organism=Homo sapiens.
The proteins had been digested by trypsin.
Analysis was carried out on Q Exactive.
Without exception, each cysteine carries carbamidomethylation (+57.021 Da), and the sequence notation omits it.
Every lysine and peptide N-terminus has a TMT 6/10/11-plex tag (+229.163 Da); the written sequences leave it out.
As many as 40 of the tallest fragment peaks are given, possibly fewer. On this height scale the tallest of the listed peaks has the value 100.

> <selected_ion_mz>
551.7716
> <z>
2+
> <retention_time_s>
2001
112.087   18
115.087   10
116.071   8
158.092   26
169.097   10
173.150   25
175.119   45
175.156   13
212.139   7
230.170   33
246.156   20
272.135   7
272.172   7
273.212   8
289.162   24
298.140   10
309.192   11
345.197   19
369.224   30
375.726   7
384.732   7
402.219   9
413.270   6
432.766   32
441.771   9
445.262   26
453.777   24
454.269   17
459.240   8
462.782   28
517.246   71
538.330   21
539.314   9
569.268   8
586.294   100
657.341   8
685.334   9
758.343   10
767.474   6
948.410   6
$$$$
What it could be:
  DGDPAEGGR, probability 0.99
Modifications: only the fixed ones | Calculated monoisotopic mass: 1101.5254 Da | Precursor error: +3.0 ppm | Share of listed intensity explained: 54% | Cleavages seen: 6 of 8 | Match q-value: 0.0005 | From protein: ATR-interacting protein (ATRIP, Q8WXE1) | Residues: 397-405 | Organism: Homo sapiens | Neutral mass: 1101.529 Da | Stretches of unproven order: P4-A5
Peaks accounted for:
112.087: imm R-NH3
158.092: y1-NH3
169.097: int(PA)
175.119: y1
230.170: cleaved tag
272.135: y3-NH3
289.162: y3
298.140: int(PAE)
345.197: b1
402.219: b2
517.246: b3
569.268: y6-NH3
586.294: y6
657.341: a5
685.334: b5
758.343: y8